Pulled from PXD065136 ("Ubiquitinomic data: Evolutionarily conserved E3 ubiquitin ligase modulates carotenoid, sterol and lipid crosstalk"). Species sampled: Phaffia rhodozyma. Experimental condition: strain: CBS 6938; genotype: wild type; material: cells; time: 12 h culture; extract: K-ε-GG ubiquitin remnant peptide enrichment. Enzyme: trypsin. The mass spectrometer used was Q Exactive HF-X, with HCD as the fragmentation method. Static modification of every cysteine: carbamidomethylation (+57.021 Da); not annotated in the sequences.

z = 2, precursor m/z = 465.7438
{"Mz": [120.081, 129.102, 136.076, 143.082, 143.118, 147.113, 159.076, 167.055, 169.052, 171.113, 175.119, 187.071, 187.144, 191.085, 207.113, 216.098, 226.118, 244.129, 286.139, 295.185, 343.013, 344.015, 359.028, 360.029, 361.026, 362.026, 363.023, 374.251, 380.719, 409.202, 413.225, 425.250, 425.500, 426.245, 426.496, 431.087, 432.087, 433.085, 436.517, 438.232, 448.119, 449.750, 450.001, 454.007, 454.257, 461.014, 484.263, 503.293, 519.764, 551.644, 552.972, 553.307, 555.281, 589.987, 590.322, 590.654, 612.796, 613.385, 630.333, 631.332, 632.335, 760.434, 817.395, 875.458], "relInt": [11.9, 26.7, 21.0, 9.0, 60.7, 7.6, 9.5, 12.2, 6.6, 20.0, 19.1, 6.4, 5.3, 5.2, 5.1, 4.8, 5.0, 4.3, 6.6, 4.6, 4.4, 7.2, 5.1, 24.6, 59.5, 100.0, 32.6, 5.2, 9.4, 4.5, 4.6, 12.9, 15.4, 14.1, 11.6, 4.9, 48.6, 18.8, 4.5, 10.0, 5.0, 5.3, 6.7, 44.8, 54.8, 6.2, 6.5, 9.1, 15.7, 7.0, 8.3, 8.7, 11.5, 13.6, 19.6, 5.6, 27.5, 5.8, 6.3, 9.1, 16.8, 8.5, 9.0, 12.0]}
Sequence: LGEFAHTR
P(correct): 90%
Other contenders: none
Modifications: none | Chemical formula: C41H63N13O12 | Error: +1.2 ppm | Explained intensity: 15% | Cleavages seen: 6 of 7 | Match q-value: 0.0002 | Taxon: Phaffia rhodozyma
Peak assignments: imm(F) 120.081; a2 143.118; b2 171.113; y1 175.119; y7++ 409.202; y3 413.225; y4 484.263; y5 631.332; y7 817.395
Further peaks fit a co-eluting peptide: GLDAYDKEEAKR (3+), giving b3 286.139; y3 374.251; y4 503.293; y5 632.335; y6 760.434; y7 875.458